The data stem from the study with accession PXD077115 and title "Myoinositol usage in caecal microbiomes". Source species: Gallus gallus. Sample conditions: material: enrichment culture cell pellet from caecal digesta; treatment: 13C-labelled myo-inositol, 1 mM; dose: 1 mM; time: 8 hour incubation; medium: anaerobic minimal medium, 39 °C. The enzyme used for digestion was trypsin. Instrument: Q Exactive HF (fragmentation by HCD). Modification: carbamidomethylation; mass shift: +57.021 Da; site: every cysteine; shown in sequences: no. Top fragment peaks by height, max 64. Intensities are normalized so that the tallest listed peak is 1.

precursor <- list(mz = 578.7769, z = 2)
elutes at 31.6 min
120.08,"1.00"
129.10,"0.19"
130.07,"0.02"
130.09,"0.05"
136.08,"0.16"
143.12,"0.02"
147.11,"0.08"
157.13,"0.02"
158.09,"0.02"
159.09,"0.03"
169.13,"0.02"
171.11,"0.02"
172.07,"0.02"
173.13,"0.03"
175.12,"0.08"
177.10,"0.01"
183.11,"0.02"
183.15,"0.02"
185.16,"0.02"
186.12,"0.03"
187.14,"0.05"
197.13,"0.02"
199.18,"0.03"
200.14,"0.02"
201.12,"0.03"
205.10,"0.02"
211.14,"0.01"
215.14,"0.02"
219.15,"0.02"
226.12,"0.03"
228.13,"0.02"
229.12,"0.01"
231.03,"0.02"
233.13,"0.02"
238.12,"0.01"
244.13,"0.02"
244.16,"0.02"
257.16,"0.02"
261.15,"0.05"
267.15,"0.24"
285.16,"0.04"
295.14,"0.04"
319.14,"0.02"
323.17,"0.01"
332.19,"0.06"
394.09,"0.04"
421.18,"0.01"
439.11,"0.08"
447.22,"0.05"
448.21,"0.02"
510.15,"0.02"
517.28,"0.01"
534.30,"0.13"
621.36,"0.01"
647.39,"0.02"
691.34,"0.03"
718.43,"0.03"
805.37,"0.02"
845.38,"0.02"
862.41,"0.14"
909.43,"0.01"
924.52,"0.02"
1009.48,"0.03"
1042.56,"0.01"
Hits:
* FFGNLMDANK | high, 99%
Mods: none
Formula: C52H77N13O15S
Theoretical neutral mass: 1155.5383 Da
Mass error: +0.8 ppm
Observed mass: 1155.539 Da
Order not fixed by the main ion series: G3-N4, L5-M6
Assignments: immonium F = 120.08; y1-H2O = 129.10; y1-NH3 = 130.09; y1 = 147.11; internal GN = 172.07; internal FG-CO = 177.10; internal NL-CO = 200.14; internal FG = 205.10; internal NL = 228.13; y2-NH3 = 244.13; y2 = 261.15; a2 = 267.15; internal GNL = 285.16; b2 = 295.14; internal FGN = 319.14; y3 = 332.19; y4 = 447.22; y6 = 691.34; y8-NH3 = 845.38; y8 = 862.41; y9 = 1009.48